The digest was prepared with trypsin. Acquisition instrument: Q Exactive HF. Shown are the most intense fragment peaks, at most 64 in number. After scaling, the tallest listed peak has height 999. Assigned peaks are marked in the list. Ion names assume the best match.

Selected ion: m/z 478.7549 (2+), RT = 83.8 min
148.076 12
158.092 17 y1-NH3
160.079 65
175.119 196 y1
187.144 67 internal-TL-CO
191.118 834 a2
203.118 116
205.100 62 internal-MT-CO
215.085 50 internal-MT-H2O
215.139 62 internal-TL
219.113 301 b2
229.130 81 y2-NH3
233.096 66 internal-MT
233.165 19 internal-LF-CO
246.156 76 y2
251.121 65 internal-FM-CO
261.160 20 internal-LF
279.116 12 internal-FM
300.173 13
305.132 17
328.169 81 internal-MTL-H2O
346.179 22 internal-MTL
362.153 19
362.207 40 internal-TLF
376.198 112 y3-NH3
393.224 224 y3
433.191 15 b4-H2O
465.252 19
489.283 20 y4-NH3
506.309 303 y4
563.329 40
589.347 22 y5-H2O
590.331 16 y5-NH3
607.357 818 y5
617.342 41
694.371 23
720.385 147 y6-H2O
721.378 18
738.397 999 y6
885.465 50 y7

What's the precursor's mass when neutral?
955.495 Da; that is (m/z − 1.00728) times 2.

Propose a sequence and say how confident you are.
  AFMTLFAR | 99%

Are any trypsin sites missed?
None.

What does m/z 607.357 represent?
m/z 607.357 represents y5, namely the last 5 residues (TLFAR), charge 1+.